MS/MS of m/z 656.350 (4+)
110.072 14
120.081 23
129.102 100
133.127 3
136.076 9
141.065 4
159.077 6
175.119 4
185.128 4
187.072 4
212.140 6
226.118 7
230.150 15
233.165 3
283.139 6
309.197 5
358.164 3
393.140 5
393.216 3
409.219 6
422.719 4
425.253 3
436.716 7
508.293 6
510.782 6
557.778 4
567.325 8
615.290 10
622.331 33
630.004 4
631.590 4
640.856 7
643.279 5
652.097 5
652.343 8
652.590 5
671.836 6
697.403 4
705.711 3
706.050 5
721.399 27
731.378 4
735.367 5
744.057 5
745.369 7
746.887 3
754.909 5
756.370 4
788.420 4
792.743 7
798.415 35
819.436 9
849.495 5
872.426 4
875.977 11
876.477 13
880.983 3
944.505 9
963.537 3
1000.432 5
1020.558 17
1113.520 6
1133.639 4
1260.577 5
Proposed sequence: TKYDNLHLEDLFIGNKVNVFSR (confidence 99%)
Monoisotopic mass: 2621.3602 Da | Cleavages seen: 17 of 21 | From protein: Nucleoside diphosphate kinase homolog 7 (NME7, Q9Y5B8) | Residues: 50-71
Ions assigned: 175.119: y1; 409.219: y3; 508.293: y4; 622.331: y5; 721.399: y6; 849.495: y7; 425.253: y7++; 963.537: y8; 1020.558: y9; 510.782: y9++; 1133.639: y10; 567.325: y10++; 640.856: y11++; 697.403: y12++; 754.909: y13++; 819.436: y14++; 875.977: y15++; 944.505: y16++; 630.004: y16+++; 744.057: y19+++; 798.415: y20+++; 230.150: b2; 393.216: b3; 735.367: b6; 872.426: b7; 436.716: b7++; 557.778: b9++; 615.290: b10++; 671.836: b11++; 745.369: b12++; 212.140: b2-H2O; 652.097: parent-NH3++++; 393.140: YDN internal; 110.072: imm H; 120.081: imm F; 136.076: imm Y; 652.343: parent-NH3++++ M+1; 652.590: parent-NH3++++ M+2; 876.477: y15++ M+1

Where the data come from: Species: Homo sapiens. Experimental condition: extract: whole proteome; method: triplex SILAC (light/medium/heavy), basic reversed-phase fractionation, Q Exactive; silac mix: light DMSO, medium lenalidomide 1 uM, heavy lenalidomide 10 uM; fraction: 02. Proteins were digested with trypsin. Fragmentation was carried out by HCD.